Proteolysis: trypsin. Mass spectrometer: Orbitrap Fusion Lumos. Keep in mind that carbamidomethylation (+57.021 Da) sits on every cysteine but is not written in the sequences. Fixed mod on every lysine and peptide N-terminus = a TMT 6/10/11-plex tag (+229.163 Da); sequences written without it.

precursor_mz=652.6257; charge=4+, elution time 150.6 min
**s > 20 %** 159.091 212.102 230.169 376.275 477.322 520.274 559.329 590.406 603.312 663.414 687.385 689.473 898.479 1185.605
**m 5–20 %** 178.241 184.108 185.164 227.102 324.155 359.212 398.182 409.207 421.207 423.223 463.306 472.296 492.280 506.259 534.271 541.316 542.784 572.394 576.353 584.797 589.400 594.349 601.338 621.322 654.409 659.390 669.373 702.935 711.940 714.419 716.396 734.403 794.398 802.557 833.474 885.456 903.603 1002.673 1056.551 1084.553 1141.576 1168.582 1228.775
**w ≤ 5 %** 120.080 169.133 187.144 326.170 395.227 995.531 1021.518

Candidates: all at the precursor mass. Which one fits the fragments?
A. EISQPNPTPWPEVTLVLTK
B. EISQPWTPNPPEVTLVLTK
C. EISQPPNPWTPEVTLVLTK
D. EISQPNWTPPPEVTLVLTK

Answer: D

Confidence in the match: almost certain
Ions assigned:
687.385: b4
477.322: y2
590.406: y3
376.275: y1
898.479: b6
689.473: y4
663.414: y10++
1185.605: b8
159.091: W immonium
520.274: int PPPEV
212.102: int PN
559.329: b3
230.169: cleaved tag
421.207: int PPPE
711.940: y11++
621.322: int PPPEVT
669.373: b4-H2O
472.296: b2
659.390: a4
423.223: int PPEV
1084.553: b7
802.557: y5
903.603: y6
1168.582: b8-NH3
359.212: b1
541.316: b3-H2O
572.394: y3-H2O
227.102: int PE
324.155: int PPE
1002.673: y7
654.409: y10-H2O++
702.935: y11-H2O++
184.108: int PN-CO
1228.775: y9
398.182: int PNW
326.170: int PEV